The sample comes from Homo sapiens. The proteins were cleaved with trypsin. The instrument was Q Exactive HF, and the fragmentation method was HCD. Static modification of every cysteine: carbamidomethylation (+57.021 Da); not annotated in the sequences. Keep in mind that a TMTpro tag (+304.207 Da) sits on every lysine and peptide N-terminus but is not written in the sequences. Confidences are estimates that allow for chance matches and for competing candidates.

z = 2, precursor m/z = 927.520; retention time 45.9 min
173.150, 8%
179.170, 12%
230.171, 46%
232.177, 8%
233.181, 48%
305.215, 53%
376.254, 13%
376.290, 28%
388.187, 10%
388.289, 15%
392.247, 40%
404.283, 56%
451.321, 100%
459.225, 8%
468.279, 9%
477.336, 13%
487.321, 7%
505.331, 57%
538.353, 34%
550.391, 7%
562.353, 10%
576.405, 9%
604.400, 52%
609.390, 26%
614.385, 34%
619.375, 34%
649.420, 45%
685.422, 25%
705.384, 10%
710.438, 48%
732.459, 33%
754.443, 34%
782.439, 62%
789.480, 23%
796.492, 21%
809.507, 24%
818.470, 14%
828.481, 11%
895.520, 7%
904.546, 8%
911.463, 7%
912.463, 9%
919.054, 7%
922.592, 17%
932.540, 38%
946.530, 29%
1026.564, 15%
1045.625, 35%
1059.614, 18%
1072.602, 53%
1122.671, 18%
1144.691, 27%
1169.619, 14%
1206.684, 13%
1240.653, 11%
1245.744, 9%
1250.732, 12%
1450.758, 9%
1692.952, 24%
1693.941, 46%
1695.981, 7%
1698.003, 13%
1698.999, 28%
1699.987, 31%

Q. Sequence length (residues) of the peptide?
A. It has 11 residues.

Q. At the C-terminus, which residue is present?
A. Lysine, K.

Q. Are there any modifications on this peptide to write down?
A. Yes. On the peptide: methylation on E8.

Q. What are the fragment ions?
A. 451.321 [y1], 614.385 [y2], 685.422 [y3], 828.481 [y4], 1072.602 [y6], 1450.758 [y10], 404.283 [b1], 505.331 [b2], 562.353 [b3], 619.375 [b4], 782.439 [b5], 1026.564 [b7], 1169.619 [b8], 1240.653 [b9], 487.321 [b2-H2O], 376.290 [a1], 477.336 [a2], 754.443 [a5], 388.187 [int(PFE(me))], 459.225 [int(PFE(me)A)], 305.215 [intact tag]

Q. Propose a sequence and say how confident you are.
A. VTGGYPFE(me)AYK (prob. 90%)

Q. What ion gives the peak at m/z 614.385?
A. m/z 614.385 is y2: the last 2 residues (YK), charge 1+.

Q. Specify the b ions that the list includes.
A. b1, b2, b3, b4, b5, b7, b8 and b9.

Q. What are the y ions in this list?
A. y1, y2, y3, y4, y6 and y10.

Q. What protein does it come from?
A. Ubiquitin-like modifier-activating enzyme 6 (UBA6, A0AVT1), residues 912 to 922.